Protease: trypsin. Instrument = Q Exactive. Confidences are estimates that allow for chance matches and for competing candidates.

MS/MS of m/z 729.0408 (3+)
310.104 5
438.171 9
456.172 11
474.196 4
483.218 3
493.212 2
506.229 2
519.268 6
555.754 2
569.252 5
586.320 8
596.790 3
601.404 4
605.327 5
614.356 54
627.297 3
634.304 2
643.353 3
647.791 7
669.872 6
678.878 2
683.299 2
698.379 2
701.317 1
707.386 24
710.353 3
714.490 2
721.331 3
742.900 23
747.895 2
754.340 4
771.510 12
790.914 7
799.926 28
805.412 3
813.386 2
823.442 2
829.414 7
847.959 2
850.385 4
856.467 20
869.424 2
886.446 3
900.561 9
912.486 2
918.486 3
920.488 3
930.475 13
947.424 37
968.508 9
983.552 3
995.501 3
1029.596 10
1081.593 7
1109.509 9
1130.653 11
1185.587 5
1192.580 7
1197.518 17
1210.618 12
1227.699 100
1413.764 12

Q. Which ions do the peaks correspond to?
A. 456.172 b4-H2O | 569.252 b5-H2O | 601.404 y5 | 614.356 y11^2 | 627.297 int(PTEEGI) | 669.872 y12-H2O^2 | 678.878 y12^2 | 683.299 b6-H2O | 698.379 y13-H2O^2 | 701.317 b6 | 707.386 y13^2 | 714.490 y6 | 742.900 y14^2 | 754.340 b7-H2O | 771.510 y7 | 790.914 y15-H2O^2 | 799.926 y15^2 | 847.959 y16-NH3^2 | 856.467 y16^2 | 900.561 y8 | 920.488 y17^2 | 1029.596 y9 | 1130.653 y10 | 1227.699 y11 | 1413.764 y13

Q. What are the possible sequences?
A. EDTQLNAGEPTEEGIKNVIK, probability 99%

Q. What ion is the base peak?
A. mz=1227.699; ion=y11; description=the last 11 residues (PTEEGIKNVIK), charge 1+

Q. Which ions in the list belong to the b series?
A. b6.